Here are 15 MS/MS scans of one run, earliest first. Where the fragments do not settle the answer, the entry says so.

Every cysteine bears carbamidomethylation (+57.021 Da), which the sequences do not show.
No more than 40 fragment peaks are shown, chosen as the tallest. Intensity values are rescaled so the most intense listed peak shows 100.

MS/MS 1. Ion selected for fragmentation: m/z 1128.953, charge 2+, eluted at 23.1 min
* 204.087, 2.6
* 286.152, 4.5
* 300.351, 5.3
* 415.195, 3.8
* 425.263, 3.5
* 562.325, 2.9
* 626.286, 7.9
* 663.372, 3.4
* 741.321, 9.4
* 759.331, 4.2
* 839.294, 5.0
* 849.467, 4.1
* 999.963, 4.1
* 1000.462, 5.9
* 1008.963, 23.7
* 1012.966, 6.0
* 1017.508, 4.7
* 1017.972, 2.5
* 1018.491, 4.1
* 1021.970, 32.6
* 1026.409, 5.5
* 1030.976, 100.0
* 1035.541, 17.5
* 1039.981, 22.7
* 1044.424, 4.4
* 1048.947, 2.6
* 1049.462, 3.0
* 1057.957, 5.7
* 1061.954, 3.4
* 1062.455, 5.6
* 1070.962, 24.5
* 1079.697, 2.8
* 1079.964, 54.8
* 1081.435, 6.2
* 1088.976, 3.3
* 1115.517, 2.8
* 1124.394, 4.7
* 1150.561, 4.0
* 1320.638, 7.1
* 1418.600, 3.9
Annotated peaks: 425.263 (y3 +HIR), 562.325 (y4 +H), 663.372 (y5 +T), 849.467 (y7 +SV), 1035.541 (y9 +GE), 1150.561 (y10 +D), 1418.600 (y12 +TS[+79.9663]), 286.152 (b2 +RE), 415.195 (b3 +E), 839.294 (b6 +QT[+79.9663]D), 1017.508 (y9-H2O), 1018.491 (y9-NH3), 1320.638 (y12-H3PO4), 626.286 (b5-H3PO4), 741.321 (b6-H3PO4), 1124.394 (b9-H3PO4), 1079.964 (prec-H3PO4^2+)
Possible sequences:
#1 REEQT[+79.9663]DTS[+79.9663]DGESVTHHIR | 75%
#2 REEQT[+79.9663]DT[+79.9663]SDGESVTHHIR | 25%
From protein: Guanine nucleotide-binding protein-like 1 (GNL1, P36915) | Neutral mass: 2255.891 Da

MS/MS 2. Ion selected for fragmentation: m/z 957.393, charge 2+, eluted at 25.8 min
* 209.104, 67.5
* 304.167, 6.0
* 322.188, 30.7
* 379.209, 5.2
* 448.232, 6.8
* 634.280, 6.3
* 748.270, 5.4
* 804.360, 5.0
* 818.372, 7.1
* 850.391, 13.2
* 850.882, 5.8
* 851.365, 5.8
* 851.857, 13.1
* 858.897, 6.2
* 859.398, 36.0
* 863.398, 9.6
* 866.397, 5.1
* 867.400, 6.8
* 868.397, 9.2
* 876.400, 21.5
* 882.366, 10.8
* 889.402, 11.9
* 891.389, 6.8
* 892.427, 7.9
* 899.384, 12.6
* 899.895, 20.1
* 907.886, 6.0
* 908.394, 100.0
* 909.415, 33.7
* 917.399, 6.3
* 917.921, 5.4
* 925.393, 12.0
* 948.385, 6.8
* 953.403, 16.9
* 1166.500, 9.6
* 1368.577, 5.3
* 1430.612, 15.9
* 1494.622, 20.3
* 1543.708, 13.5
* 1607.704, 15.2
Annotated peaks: 634.280 (y5), 882.366 (y7 +TM[+15.9949]), 953.403 (y8 +A), 1368.577 (y12), 209.104 (b2 +AH), 322.188 (b3 +L), 379.209 (b4 +G), 748.270 (b7 +S[+79.9663]SD), 818.372 (y7-CH4SO), 889.402 (y8-CH4SO), 1494.622 (y14-H3PO4), 1607.704 (y15-H3PO4), 804.360 (y15-H3PO4^2+), 448.232 (b5-H3PO4), 863.398 (b9-H3PO4), 908.394 (prec-H3PO4^2+), 925.393 (prec-CH4SO^2+), 948.385 (prec-H2O^2+)
Possible sequences:
#1 AHLGS[+79.9663]SDNVATM[+15.9949]SNEER | 95%
From protein: Soluble lamin-associated protein of 75 kDa (FAM169A, Q9Y6X4) | Neutral mass: 1912.771 Da

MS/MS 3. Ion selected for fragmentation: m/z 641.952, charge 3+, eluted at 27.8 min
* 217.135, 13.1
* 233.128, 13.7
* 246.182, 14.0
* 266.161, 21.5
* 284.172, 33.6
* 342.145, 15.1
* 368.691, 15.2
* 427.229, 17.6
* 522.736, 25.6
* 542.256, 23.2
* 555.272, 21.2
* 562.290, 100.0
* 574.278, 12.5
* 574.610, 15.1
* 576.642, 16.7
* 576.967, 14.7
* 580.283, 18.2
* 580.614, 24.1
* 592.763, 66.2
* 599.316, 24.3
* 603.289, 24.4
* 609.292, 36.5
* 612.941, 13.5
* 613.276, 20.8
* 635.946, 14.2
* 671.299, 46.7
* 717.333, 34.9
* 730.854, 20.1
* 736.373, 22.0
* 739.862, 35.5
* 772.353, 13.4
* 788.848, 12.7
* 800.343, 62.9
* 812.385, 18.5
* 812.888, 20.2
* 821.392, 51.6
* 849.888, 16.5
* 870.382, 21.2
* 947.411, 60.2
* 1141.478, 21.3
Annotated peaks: 284.172 (y2 +HK), 599.316 (y5 +SVE), 736.373 (y6 +H), 368.691 (y6^2+), 555.272 (y9^2+ +PFE), 788.848 (y13^2+), 870.382 (y14^2+ +Y), 612.941 (y15^3+ +P), 266.161 (y2-H2O), 739.862 (y13-H3PO4^2+), 821.392 (y14-H3PO4^2+), 717.333 (b7-H3PO4), 609.292 (prec-H3PO4^3+), 635.946 (prec-H2O^3+), 613.276 (y15^3+ isotope)
Possible sequences:
#1 SPYGSRS[+79.9663]PFEHSVEHK | 75%
#2 SPYGS[+79.9663]RSPFEHSVEHK | 15%
From protein: Chromodomain-helicase-DNA-binding protein 1 (CHD1, O14646) | Neutral mass: 1922.834 Da

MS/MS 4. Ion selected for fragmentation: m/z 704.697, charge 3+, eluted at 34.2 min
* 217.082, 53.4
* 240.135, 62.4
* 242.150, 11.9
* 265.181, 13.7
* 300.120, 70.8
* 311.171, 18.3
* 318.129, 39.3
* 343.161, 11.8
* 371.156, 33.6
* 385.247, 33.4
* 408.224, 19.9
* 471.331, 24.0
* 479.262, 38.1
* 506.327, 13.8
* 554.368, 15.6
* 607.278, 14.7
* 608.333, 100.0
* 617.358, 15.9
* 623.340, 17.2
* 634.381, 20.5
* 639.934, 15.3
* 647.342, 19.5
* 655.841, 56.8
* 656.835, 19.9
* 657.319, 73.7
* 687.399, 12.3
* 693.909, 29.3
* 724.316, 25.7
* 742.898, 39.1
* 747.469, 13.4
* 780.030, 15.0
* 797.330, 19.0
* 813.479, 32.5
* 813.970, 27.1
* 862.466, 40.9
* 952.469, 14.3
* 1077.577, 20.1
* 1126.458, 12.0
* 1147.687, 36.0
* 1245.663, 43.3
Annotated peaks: 471.331 (y4), 1077.577 (y9), 1245.663 (y11 +PA), 623.340 (y11^2+), 742.898 (y14^2+ +PAA), 862.466 (y17^2+ +PAA), 217.082 (b2 +SE), 318.129 (b3 +T), 554.368 (y5-H3PO4), 1147.687 (y11-H3PO4), 693.909 (y14-H3PO4^2+), 813.479 (y17-H3PO4^2+), 300.120 (b3-H2O), 371.156 (b4-H2O), 240.135 (internal APA), 311.171 (internal APAA), 408.224 (internal PAAPA), 479.262 (internal PAAPAA)
Possible sequences:
#1 SETAPAAPAAPAPAEKT[+79.9663]PVKK | 90%
From protein: Histone H1.4 (H1-4, P10412) | Neutral mass: 2111.069 Da

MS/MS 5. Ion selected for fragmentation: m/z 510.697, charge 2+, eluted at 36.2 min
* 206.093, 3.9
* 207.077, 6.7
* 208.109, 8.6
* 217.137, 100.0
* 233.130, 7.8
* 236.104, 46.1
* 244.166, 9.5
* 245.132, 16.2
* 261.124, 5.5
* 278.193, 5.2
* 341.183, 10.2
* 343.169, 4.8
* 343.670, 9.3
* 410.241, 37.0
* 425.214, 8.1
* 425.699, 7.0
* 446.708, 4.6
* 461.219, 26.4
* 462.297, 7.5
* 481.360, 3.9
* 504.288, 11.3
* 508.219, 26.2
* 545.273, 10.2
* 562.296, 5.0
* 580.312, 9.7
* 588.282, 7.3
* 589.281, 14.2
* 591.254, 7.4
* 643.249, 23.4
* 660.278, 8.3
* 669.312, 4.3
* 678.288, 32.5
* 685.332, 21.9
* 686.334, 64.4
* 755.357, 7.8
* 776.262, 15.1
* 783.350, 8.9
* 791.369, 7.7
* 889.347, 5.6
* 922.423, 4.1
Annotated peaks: 244.166 (y2 +PK), 508.219 (y4 +PS[+79.9663]), 776.262 (y6 +ST[+79.9663]), 889.347 (y7 +I), 245.132 (b2 +MI), 410.241 (y4-H3PO4), 591.254 (y5-H3PO4), 678.288 (y6-H3PO4), 791.369 (y7-H3PO4), 217.137 (a2)
Possible sequences:
#1 MIST[+79.9663]PS[+79.9663]PK | 85%
#2 MIS[+79.9663]TPS[+79.9663]PK | 15%
From protein: Nuclear cap-binding protein subunit 3 (NCBP3, Q53F19) | Neutral mass: 1019.379 Da

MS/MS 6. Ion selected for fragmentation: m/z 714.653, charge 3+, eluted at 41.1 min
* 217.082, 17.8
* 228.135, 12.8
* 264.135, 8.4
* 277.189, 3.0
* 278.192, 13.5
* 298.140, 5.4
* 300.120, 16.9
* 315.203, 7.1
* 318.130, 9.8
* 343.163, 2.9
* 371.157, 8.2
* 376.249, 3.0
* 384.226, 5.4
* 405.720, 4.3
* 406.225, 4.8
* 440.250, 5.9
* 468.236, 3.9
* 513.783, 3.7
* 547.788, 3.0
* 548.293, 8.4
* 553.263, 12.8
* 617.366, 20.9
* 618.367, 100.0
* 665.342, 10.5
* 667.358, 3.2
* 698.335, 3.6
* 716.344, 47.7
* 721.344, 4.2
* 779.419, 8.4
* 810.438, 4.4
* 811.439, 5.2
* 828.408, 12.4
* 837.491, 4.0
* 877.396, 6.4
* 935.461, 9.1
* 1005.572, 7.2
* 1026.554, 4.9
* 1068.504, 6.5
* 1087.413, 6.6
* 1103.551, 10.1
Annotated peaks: 315.203 (y3 +PAK), 935.461 (y8), 468.236 (y8^2+), 1103.551 (y10 +PA), 877.396 (y16^2+), 217.082 (b2 +SE), 318.130 (b3 +T), 384.226 (y4-H3PO4), 837.491 (y8-H3PO4), 1005.572 (y10-H3PO4), 828.408 (y16-H3PO4^2+), 300.120 (b3-H2O), 371.157 (b4-H2O), 298.140 (internal PAE)
Possible sequences:
#1 SETAPAETAT[+79.9663]PAPVEKS[+79.9663]PAK | 70%
#2 SETAPAET[+79.9663]ATPAPVEKS[+79.9663]PAK | 20%
From protein: Histone H1.5 (H1-5, P16401) | Neutral mass: 2140.937 Da

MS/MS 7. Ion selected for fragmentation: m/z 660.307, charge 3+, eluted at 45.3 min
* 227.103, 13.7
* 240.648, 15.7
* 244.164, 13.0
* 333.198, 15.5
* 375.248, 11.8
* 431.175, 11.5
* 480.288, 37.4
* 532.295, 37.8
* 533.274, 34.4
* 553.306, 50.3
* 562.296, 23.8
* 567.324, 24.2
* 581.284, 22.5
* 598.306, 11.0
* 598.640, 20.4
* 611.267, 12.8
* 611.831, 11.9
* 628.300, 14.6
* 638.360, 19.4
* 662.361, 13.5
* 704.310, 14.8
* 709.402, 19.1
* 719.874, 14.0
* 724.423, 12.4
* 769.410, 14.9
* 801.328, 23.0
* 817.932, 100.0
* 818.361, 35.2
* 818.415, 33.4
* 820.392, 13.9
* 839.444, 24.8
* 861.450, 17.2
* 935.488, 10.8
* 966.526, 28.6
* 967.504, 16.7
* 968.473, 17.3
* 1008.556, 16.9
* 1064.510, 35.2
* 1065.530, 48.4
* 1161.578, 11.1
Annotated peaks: 244.164 (y2 +PK), 1064.510 (y9), 1161.578 (y10 +P), 581.284 (y10^2+), 704.310 (b6), 818.361 (b7 +N), 966.526 (y9-H3PO4), 532.295 (y10-H3PO4^2+), 227.103 (b2-NH3), 801.328 (b7-NH3)
Possible sequences:
#1 KDTETENPPVENTLS[+79.9663]PK | 75%
#2 KDTETENPPVENT[+79.9663]LSPK | 15%
From protein: Trimethylguanosine synthase (TGS1, Q96RS0) | Neutral mass: 1977.899 Da

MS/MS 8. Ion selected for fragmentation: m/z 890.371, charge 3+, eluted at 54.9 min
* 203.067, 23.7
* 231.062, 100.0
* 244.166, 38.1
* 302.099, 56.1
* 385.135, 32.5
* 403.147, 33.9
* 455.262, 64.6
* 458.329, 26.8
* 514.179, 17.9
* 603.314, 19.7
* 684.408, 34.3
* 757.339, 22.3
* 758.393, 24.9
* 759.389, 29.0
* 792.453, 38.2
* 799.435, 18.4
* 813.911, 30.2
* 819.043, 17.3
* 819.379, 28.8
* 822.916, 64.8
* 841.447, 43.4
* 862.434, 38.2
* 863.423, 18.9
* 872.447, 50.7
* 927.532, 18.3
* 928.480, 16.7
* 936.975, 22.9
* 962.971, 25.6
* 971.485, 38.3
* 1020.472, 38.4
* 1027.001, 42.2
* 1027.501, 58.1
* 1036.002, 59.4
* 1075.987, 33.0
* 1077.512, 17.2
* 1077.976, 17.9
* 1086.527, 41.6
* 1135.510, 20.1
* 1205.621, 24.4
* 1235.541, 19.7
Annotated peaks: 244.166 (y2 +PK), 455.262 (y4 +PN), 684.408 (y6 +TK), 799.435 (y7 +D), 927.532 (y8 +K), 1205.621 (y10 +YD), 603.314 (y10^2+), 231.062 (b2 +DD), 302.099 (b3 +A), 403.147 (b4 +T), 758.393 (y13-H3PO4^2+), 822.916 (y14-H3PO4^2+), 872.447 (y15-H3PO4^2+), 936.975 (y16-H3PO4^2+), 1020.472 (y17-H3PO4^2+), 1135.510 (y19-H3PO4^2+), 385.135 (b4-H2O), 514.179 (b5-H2O), 203.067 (a2)
Possible sequences:
#1 DDATES[+79.9663]EVES[+79.9663]LQYDKDTKPNPK | 98%
From protein: Centrosomal protein of 120 kDa (CEP120, Q8N960) | Neutral mass: 2668.091 Da

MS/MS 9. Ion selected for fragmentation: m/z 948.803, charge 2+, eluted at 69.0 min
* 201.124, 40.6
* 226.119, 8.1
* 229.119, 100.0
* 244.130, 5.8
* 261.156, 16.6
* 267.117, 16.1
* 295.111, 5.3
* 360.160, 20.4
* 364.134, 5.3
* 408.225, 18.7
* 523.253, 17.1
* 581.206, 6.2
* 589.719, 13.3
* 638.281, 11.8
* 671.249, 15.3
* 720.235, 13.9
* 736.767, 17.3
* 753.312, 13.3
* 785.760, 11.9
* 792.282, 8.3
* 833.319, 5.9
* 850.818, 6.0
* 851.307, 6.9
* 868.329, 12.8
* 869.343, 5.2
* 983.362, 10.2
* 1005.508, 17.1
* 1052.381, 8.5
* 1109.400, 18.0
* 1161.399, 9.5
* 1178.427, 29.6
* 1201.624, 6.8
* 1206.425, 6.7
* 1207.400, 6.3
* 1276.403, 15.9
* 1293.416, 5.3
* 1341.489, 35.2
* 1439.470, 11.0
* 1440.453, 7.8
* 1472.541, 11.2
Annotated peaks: 261.156 (y2 +NK), 408.225 (y3 +F), 523.253 (y4 +D), 638.281 (y5 +D), 753.312 (y6 +D), 868.329 (y7 +D), 983.362 (y8 +D), 229.119 (b2 +VE), 360.160 (b3 +M), 244.130 (y2-NH3), 851.307 (y7-NH3), 1052.381 (y9-H3PO4), 1109.400 (y10-H3PO4), 1276.403 (y11-H3PO4), 1439.470 (y12-H3PO4), 720.235 (y12-H3PO4^2+), 785.760 (y13-H3PO4^2+), 201.124 (a2), 267.117 (internal MY-CO), 295.111 (internal MY)
Possible sequences:
#1 VEMYS[+79.9663]GS[+79.9663]DDDDDFNK | 98%
From protein: Eukaryotic translation initiation factor 5B (EIF5B, O60841) | Neutral mass: 1895.591 Da

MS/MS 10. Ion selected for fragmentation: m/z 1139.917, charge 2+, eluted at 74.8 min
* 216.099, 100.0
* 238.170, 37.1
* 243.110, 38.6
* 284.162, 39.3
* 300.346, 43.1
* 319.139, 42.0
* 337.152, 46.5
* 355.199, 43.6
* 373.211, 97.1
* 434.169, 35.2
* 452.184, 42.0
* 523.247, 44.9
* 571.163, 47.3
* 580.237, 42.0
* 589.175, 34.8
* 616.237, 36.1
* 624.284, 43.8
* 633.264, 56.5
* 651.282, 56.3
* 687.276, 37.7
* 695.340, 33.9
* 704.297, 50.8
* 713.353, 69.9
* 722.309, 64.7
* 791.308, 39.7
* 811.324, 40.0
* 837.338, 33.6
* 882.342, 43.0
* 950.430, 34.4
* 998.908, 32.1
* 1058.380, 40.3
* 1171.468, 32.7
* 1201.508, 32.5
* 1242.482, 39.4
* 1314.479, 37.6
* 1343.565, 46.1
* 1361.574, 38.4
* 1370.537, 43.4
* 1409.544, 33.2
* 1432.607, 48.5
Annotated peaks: 452.184 (b5), 580.237 (b6 +Q), 651.282 (b7 +A), 722.309 (b8 +A), 882.342 (b9 +C), 1242.482 (b13), 1370.537 (b14 +Q), 373.211 (y4-H3PO4), 811.324 (y8-H3PO4), 434.169 (b5-H2O), 633.264 (b7-H2O), 704.297 (b8-H2O), 1409.544 (b15-H2O)
Possible sequences:
#1 GGSYSQAACSDSAQGS[+79.9663]DVS[+79.9663]LTA | 80%
#2 GGSYSQAACSDSAQGS[+79.9663]DVSLT[+79.9663]A | 5%
#3 anything else | 15%
From protein: HLA class I histocompatibility antigen, B alpha chain (HLA-B, P01889) | Neutral mass: 2277.819 Da

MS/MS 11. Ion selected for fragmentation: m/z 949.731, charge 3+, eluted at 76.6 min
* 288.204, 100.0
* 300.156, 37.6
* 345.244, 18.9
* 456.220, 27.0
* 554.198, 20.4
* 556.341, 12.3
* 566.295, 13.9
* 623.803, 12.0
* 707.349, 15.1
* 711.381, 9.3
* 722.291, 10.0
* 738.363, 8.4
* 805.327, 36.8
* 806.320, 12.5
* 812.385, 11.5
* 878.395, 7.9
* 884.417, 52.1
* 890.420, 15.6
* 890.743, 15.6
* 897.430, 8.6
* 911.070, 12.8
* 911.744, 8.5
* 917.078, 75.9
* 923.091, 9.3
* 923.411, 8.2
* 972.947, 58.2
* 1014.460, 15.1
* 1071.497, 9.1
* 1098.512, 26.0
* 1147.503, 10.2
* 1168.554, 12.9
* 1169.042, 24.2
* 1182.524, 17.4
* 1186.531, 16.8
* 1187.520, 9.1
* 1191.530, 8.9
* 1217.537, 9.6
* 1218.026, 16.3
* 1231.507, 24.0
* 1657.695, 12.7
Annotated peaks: 288.204 (y2 +LR), 566.295 (y10^2+), 623.803 (y11^2+ +D), 972.947 (y17^2+), 1147.503 (y20^2+ +PAT[+79.9663]), 554.198 (b4), 722.291 (b6 +PA), 1014.460 (y18-H3PO4^2+), 1098.512 (y20-H3PO4^2+), 456.220 (b4-H3PO4), 805.327 (b7-H3PO4), 1231.507 (b22-H3PO4^2+), 917.078 (prec-H3PO4^3+), 300.156 (internal ADL)
Possible sequences:
#1 TDRT[+79.9663]PAT[+79.9663]PEEDLDDATAREEADLR | 85%
#2 anything else | 15%
From protein: Janus kinase and microtubule-interacting protein 1 (JAKMIP1, Q96N16) | Neutral mass: 2846.171 Da

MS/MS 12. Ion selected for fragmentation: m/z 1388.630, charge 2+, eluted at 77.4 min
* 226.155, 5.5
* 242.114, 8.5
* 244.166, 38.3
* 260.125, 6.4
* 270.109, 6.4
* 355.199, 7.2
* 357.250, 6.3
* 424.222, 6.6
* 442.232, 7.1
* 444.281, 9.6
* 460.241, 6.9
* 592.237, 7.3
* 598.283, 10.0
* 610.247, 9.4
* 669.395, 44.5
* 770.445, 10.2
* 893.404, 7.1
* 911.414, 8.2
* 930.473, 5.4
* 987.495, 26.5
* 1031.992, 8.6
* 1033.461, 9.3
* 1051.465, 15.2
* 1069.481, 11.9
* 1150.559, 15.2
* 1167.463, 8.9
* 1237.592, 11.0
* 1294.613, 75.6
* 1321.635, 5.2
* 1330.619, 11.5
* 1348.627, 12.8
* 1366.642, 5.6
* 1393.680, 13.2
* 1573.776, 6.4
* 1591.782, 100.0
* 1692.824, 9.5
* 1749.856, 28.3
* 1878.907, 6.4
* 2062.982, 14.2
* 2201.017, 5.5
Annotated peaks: 244.166 (y2 +PK), 357.250 (y3 +L), 444.281 (y4 +S), 669.395 (y6 +PQ), 770.445 (y7 +T), 930.473 (y8 +C), 987.495 (y9 +G), 1150.559 (y10 +Y), 1237.592 (y11 +S), 1294.613 (y12 +G), 1393.680 (y13 +V), 1591.782 (y15 +PT), 1692.824 (y16 +T), 1749.856 (y17 +G), 1878.907 (y18 +E), 2062.982 (y20 +PS), 1031.992 (y20^2+), 260.125 (b3 +TAS), 460.241 (b5 +IS), 226.155 (y2-H2O), 1573.776 (y15-H2O), 242.114 (b3-H2O), 355.199 (b4-H2O), 442.232 (b5-H2O), 1167.463 (b12-H2O)
Possible sequences:
#1 TASISSS[+79.9663]PSEGTPTVGSYGCTPQSLPK | 80%
#2 TASISS[+79.9663]SPSEGTPTVGSYGCTPQSLPK | 15%
From protein: La-related protein 1 (LARP1, Q6PKG0) | Neutral mass: 2775.245 Da

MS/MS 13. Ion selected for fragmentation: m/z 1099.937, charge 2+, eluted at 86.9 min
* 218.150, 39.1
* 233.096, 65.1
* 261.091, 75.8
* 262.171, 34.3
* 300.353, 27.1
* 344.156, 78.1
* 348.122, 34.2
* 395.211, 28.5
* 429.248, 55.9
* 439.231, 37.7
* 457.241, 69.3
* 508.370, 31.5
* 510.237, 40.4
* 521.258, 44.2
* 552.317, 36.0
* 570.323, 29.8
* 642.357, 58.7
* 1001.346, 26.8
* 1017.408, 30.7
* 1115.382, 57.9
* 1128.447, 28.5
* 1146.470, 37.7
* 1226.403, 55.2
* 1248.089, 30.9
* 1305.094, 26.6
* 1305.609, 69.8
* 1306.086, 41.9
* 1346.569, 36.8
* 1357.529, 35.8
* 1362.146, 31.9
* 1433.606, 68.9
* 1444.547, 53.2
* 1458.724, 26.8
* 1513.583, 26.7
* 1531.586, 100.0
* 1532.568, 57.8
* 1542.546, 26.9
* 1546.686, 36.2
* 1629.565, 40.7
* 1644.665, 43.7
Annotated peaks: 218.150 (y2 +AK), 521.258 (y5 +SSE), 1542.546 (y13), 1629.565 (y14 +S), 344.156 (b4), 457.241 (b5 +L), 570.323 (b6 +L), 1001.346 (y9-H3PO4), 1115.382 (y10-H3PO4), 1357.529 (y12-H3PO4), 1444.547 (y13-H3PO4), 1531.586 (y14-H3PO4), 1644.665 (y15-H3PO4), 439.231 (b5-H2O), 552.317 (b6-H2O), 429.248 (a5)
Possible sequences:
#1 ASQGLLSSIENS[+79.9663]ES[+79.9663]DSSEAK | 80%
#2 anything else | 20%
Neutral mass: 2197.859 Da

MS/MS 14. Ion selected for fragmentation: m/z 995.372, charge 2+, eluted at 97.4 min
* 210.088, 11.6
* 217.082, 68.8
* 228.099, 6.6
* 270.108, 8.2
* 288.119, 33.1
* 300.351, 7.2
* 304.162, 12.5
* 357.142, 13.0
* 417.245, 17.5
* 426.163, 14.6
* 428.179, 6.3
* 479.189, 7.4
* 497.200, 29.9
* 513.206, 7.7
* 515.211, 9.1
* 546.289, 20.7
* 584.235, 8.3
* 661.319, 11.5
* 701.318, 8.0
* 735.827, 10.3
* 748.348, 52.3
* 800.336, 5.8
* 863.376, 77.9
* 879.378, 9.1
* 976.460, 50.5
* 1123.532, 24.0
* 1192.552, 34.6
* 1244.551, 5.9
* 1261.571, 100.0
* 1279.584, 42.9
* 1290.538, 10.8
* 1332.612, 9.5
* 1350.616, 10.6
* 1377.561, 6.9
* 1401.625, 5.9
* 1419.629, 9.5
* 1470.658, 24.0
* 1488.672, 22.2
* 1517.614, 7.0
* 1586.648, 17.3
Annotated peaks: 304.162 (y2 +ER), 417.245 (y3 +L), 546.289 (y4 +E), 661.319 (y5 +D), 748.348 (y6 +S), 863.376 (y7 +D), 976.460 (y8 +L), 1123.532 (y9 +F), 1290.538 (y10 +S[+79.9663]), 1377.561 (y11 +S), 217.082 (b2 +TD), 288.119 (b3 +A), 1192.552 (y10-H3PO4), 1279.584 (y11-H3PO4), 1350.616 (y12-H3PO4), 1517.614 (y13-H3PO4), 270.108 (b3-H2O), 357.142 (b4-H2O), 515.211 (b6-H3PO4)
Possible sequences:
#1 TDASS[+79.9663]ASS[+79.9663]FLDSDELER | 60%
#2 TDAS[+79.9663]SASS[+79.9663]FLDSDELER | 40%
From protein: RNA-binding protein 39 (RBM39, Q14498) | Neutral mass: 1988.729 Da

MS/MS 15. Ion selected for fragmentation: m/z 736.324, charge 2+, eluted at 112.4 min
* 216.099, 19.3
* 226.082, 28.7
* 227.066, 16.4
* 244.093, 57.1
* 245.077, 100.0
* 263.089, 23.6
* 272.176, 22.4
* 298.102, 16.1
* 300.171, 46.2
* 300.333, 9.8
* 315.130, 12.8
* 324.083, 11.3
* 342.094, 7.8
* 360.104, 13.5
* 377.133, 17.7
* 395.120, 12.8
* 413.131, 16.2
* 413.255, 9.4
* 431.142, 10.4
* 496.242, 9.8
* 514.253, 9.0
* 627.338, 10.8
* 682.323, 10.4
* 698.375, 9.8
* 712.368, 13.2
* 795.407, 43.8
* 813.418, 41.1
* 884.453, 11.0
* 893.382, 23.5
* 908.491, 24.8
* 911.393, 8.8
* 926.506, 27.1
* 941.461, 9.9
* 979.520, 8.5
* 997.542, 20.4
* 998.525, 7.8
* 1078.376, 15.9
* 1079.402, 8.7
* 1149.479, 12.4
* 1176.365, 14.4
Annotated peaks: 263.089 (y2 +ED), 377.133 (y3 +N), 300.171 (b2 +IW), 413.255 (b3 +L), 911.393 (b7), 245.077 (y2-H2O), 360.104 (y3-NH3), 431.142 (y4-NH3), 712.368 (b6-H3PO4), 813.418 (b7-H3PO4), 893.382 (b7-H2O), 926.506 (b8-H3PO4), 997.542 (b9-H3PO4), 272.176 (a2), 216.099 (internal NE-CO), 226.082 (internal NE-H2O), 244.093 (internal NE), 315.130 (internal ANE)
Possible sequences:
#1 IWLS[+79.9663]TETLANED | 55%
#2 IWLST[+79.9663]ETLANED | 40%
From protein: Myotubularin-related protein 10 (MTMR10, Q9NXD2) | Neutral mass: 1470.633 Da

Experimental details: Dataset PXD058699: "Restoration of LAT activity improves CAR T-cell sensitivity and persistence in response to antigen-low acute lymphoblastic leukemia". Origin (species): Homo sapiens. Conditions of this sample: strain: Jurkat (CD22BBz CAR clone) co-incubated with NALM6; material: cells; time: 15 min co-incubation; extract: phosphopeptides (TiO2 and Fe-NTA enrichment); fraction: high pH fraction 6. Proteolytic enzyme: trypsin. Instrument: Q Exactive HF-X, HCD.